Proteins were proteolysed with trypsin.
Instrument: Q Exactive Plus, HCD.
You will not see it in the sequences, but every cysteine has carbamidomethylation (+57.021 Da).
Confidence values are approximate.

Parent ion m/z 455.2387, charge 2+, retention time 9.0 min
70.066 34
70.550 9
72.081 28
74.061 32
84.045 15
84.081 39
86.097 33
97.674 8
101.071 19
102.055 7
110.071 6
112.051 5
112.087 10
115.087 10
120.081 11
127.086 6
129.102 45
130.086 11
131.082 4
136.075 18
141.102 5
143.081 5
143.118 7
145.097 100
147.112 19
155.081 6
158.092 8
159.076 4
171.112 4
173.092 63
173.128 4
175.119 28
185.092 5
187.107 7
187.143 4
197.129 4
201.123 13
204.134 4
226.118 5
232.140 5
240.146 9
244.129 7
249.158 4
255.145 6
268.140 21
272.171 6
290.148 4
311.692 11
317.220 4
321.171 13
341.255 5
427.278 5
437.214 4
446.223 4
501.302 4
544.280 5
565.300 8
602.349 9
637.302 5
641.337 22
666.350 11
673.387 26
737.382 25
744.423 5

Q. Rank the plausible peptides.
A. TAATTM[Oxidation]AVK (prob. 99%)

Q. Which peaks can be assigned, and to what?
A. 147.112 (y1) | 317.220 (y3) | 565.300 (y5) | 666.350 (y6) | 737.382 (y7) | 173.092 (b2) | 244.129 (b3) | 446.223 (b5) | 129.102 (y1-H2O) | 130.086 (y1-NH3) | 501.302 (y5-CH4SO) | 602.349 (y6-CH4SO) | 673.387 (y7-CH4SO) | 744.423 (y8-CH4SO) | 155.081 (b2-H2O) | 226.118 (b3-H2O) | 74.061 (a1) | 145.097 (a2) | 72.081 (immonium V) | 84.081 (immonium K-NH3)

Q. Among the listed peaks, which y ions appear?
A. y1, y3, y5, y6 and y7.